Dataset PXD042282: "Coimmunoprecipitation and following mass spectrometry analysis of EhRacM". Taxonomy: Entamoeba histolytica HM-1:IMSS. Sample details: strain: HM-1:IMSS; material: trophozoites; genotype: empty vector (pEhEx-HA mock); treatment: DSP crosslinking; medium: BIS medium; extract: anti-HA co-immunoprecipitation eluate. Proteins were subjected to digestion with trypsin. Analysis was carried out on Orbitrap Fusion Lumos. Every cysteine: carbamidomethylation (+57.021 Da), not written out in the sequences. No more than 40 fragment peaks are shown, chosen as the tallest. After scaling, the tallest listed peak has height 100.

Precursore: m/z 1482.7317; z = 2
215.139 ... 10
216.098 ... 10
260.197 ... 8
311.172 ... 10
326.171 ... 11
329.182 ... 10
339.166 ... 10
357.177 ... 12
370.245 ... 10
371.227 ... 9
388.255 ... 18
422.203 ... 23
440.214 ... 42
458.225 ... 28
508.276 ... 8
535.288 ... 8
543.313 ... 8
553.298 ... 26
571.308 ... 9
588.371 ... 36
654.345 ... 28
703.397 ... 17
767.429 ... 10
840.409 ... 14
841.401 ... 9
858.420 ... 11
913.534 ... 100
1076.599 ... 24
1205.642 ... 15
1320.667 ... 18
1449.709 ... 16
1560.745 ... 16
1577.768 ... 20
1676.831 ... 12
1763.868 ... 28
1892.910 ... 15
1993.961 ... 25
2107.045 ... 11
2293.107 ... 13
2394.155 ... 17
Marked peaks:
260.197	y2 +IK
388.255	y3 +Q
588.371	y5 +SI
703.397	y6 +D
913.534	y8 +PL
1076.599	y9 +Y
1205.642	y10 +E
1320.667	y11 +D
1449.709	y12 +E
1577.768	y13 +Q
1676.831	y14 +V
1763.868	y15 +S
1892.910	y16 +E
1993.961	y17 +T
2107.045	y18 +L
2293.107	y20 +GE
2394.155	y21 +T
357.177	b3 +EIN
458.225	b4 +T
571.308	b5 +I
858.420	b8 +TGE
370.245	y3-H2O
371.227	y3-NH3
1560.745	y13-NH3
339.166	b3-H2O
440.214	b4-H2O
553.298	b5-H2O
654.345	b6-H2O
840.409	b8-H2O
841.401	b8-NH3
215.139	a2
329.182	a3
543.313	a5
216.098	int(NT)
326.171	int(PLD)
Top hit: EINTITGELTESVQEDEYPLDSIQIK
Posterior probability: 0.99
Modified residues: none
Matched intensity: 92%
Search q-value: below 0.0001
Taxon: Entamoeba histolytica
Observed mass: 2963.449 Da